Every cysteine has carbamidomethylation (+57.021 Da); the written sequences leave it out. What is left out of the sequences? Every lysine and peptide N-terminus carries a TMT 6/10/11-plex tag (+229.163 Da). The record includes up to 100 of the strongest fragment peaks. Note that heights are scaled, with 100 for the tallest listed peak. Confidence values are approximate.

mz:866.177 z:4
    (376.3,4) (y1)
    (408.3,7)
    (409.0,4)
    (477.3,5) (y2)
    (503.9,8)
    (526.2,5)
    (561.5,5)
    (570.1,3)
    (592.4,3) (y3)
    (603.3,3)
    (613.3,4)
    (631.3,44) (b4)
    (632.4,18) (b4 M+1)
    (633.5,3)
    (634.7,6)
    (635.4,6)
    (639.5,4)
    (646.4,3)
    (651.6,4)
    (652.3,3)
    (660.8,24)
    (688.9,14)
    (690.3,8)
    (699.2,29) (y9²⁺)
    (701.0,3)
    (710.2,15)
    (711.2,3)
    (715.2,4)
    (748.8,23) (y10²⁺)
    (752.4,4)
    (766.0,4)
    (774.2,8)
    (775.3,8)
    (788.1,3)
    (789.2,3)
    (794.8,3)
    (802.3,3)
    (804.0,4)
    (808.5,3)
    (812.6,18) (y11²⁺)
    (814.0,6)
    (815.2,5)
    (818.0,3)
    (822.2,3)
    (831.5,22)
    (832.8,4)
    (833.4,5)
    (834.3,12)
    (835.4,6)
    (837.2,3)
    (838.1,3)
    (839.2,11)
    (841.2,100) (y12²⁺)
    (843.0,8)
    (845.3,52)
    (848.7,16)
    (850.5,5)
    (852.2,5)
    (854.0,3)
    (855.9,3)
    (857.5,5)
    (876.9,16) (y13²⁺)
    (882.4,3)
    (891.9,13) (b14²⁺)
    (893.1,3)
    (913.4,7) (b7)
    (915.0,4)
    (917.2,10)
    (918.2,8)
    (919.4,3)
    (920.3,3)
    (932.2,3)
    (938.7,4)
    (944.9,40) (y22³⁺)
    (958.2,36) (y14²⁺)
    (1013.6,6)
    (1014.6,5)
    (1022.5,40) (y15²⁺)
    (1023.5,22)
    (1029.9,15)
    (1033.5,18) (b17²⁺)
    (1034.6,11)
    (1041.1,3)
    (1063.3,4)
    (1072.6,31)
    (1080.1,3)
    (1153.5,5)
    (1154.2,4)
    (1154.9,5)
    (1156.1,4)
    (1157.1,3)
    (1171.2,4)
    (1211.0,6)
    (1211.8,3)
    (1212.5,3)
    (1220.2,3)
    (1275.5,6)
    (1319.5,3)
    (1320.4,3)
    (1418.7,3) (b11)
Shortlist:
1. VSSQPGQQDYVEYAGQVQFDEREDTK | 0.99
Modifications: only the fixed ones
Formula: C144[13C]8H231N37[15N]2O53
Theoretical neutral mass: 3460.6789 Da
Intensity explained: 43%
Bonds covered: 12 of 25
Source protein: Isoform 2 of Extracellular matrix organizing protein FRAS1 (FRAS1, Q86XX4-2)
Observed mass: 3460.679 Da

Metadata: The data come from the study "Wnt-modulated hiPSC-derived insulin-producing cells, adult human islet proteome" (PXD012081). Derived from Homo sapiens. Conditions of this sample: run type: fraction series; material: hiPSC-derived pancreatic endocrine cells and adult pancreatic islets (mixed in TMT pool); extract: basic pH reversed-phase peptide fraction. Proteolytic enzyme: trypsin. MS instrument: Orbitrap Fusion | fragmentation: CID. Low-resolution MS/MS; allow 0.5 m/z on fragment masses.